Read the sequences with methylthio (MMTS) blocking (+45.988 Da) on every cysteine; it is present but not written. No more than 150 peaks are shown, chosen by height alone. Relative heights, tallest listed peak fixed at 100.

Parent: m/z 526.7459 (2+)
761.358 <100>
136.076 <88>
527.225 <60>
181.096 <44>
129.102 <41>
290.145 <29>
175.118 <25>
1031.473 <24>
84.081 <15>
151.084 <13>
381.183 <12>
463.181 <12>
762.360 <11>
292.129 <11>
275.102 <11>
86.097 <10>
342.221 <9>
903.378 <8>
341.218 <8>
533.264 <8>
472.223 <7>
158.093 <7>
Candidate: YQPMKDDR - confident
Mods: none | Chemical formula: C44H69N13O15S | Monoisotopic mass: 1051.4757 Da | Precursor error: +1.5 ppm | Protein: Flavin carrier protein 2 (FLC2, P39719) | Organism: Saccharomyces cerevisiae | Measured neutral mass: 1051.477 Da
Peak annotations: K-NH3 immonium 84.081, Y immonium 136.076, y1-NH3 158.093, y1 175.118, b2-NH3 275.102, y2 290.145, b2 292.129, y6²⁺ 381.183, internal PMKD 472.223, y4 533.264, y6 761.358, y6 iso1 762.360

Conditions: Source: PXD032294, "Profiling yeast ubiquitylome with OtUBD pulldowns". Taxonomy: Saccharomyces cerevisiae. The study tests an affinity resin built from a high-affinity ubiquitin-binding domain (OtUBD) for enriching ubiquitylated proteins from budding yeast lysates. One experiment compares OtUBD resin with a control resin under native and denaturing lysis. A second compares OtUBD-enriched ubiquitylomes of wild-type yeast with E3 ligase deletion strains (bre1Δ, pib1Δ) by label-free quantitation. Experimental condition: material: whole cell lysate, affinity pulldown eluate; medium: YPD; time: mid-exponential phase. Digested with trypsin. The instrument used was Q Exactive.